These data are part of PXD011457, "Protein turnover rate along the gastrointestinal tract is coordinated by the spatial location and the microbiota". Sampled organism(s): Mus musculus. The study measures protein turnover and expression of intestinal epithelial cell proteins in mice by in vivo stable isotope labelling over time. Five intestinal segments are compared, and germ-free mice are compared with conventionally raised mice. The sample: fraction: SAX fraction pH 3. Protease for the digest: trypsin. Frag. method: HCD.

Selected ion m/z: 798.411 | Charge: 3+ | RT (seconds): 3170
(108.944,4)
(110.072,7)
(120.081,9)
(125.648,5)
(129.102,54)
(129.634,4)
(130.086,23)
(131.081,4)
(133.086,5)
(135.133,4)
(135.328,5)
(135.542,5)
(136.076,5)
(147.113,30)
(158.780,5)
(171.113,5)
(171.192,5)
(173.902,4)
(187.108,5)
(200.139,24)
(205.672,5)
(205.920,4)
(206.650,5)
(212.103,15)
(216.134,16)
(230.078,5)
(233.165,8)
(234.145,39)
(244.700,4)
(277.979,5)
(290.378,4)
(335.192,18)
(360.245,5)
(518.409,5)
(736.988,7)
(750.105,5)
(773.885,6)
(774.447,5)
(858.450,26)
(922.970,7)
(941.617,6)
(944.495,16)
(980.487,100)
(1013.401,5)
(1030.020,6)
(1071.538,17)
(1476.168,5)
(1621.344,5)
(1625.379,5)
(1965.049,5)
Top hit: GTAVAIC(+57.02)RRIGIFGQDEDVTSK [0.90]
Intensity explained: 64% | Cleavages seen: 6 of 21 | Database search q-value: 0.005 | Measured neutral mass: 2392.211 Da | Stretches of unproven order: G1-D16
Peak assignments:
980.49	b18++
129.10	y1-H2O+
234.15	y2+
147.11	y1+
858.45	b16++
130.09	y1-NH3+
335.19	y3+
1071.54	b20-H2O++
216.13	y2-H2O+
212.10	b3-H2O+
120.08	imm(F)
922.97	b17++
1030.02	b19++
171.11	internal AV
131.08	a2+